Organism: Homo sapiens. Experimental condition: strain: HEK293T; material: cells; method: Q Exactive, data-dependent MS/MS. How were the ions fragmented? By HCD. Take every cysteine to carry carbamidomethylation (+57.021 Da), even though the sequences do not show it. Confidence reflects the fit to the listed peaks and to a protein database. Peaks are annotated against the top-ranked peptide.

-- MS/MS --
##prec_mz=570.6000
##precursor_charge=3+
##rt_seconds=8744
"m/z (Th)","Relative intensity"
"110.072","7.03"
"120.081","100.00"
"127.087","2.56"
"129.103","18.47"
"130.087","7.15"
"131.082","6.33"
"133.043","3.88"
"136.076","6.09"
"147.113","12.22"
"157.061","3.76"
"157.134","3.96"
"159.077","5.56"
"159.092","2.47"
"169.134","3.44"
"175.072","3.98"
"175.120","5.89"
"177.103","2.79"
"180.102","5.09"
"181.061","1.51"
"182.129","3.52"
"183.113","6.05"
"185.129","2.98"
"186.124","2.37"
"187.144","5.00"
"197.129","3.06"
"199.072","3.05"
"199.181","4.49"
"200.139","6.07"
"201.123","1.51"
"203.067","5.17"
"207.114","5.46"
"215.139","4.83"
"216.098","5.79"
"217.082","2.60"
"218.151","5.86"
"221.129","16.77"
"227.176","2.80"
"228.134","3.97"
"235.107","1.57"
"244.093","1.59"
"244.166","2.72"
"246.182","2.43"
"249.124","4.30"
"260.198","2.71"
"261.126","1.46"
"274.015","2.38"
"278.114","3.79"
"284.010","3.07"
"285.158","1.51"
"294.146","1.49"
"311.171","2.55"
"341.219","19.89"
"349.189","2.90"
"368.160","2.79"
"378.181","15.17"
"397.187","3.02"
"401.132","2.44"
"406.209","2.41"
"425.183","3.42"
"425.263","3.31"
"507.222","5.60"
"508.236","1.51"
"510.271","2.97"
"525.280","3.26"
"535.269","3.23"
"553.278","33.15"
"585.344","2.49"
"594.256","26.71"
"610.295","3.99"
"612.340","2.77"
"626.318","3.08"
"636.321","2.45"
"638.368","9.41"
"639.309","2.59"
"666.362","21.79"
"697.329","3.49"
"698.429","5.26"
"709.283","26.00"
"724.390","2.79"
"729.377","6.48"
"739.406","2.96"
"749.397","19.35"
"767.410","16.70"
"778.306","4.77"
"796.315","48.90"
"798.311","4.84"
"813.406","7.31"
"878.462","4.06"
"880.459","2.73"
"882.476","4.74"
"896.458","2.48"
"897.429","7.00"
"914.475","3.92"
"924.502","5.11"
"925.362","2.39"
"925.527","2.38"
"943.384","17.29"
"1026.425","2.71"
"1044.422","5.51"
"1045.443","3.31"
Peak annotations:
120.081,immonium F
129.103,y(1)-H2O
130.087,y(1)-NH3
133.043,immonium C(cam)
136.076,immonium Y
147.113,y(1)
175.072,internal SD-CO
186.124,b(2)
187.144,internal IT-CO
197.129,internal IT-H2O
199.072,internal SE-H2O
200.139,y(2)-H2O
201.123,y(2)-NH3
203.067,internal SD
207.114,internal FS-CO
215.139,internal IT
217.082,internal SE
218.151,y(2)
221.129,internal TF-CO
235.107,internal FS
249.124,internal TF
278.114,internal GYG
349.189,b(3)
368.160,internal YGF
378.181,y(3)
406.209,b(4)
425.183,internal GYGF
507.222,y(4)
525.280,a(5)
535.269,b(5)-H2O
553.278,b(5)
594.256,y(5)
638.368,a(6)
666.362,b(6)
709.283,y(6)
749.397,b(7)-H2O
767.410,b(7)
778.306,y(7)-H2O
796.315,y(7)
914.475,b(8)
943.384,y(8)
1026.425,y(9)-H2O
1044.422,y(9)
Assignment: KGYGFITFSDSECAK - 0.99
Formula: C76H112N18O25S
Calculated mass: 1708.7767 Da
Intensity explained: 69%
Backbone bonds with an ion: 13 of 14
Protein's organism: Homo sapiens
Measured neutral mass: 1708.778 Da